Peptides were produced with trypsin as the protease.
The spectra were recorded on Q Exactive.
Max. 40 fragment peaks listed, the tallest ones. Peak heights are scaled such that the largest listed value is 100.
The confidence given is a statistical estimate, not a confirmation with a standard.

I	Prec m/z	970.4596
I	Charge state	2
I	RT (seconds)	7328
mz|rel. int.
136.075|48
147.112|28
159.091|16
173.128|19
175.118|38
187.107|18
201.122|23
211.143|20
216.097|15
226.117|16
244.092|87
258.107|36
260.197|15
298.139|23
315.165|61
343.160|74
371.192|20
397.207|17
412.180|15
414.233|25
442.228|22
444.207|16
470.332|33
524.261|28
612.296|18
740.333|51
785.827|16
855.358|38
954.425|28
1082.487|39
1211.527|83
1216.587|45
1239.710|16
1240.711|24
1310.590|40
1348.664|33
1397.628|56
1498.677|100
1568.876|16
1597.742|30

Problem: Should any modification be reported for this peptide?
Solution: No, none.

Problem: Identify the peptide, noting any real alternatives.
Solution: AGDVVTSVEQVDSEWYR (prob. 99%)

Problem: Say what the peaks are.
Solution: [(136.075, "Imm-Y"), (159.091, "Imm-W"), (173.128, "internal VT-CO"), (175.118, "y1"), (187.107, "internal SV"), (201.122, "internal VT"), (216.097, "a3"), (244.092, "b3"), (258.107, "internal EQ"), (315.165, "a4"), (343.160, "b4"), (371.192, "internal GDVV"), (414.233, "a5"), (442.228, "b5"), (444.207, "internal SVEQ"), (524.261, "y3"), (612.296, "b7-H2O"), (740.333, "y5"), (855.358, "y6"), (954.425, "y7"), (1082.487, "y8"), (1211.527, "y9"), (1310.590, "y10"), (1397.628, "y11"), (1498.677, "y12"), (1597.742, "y13")]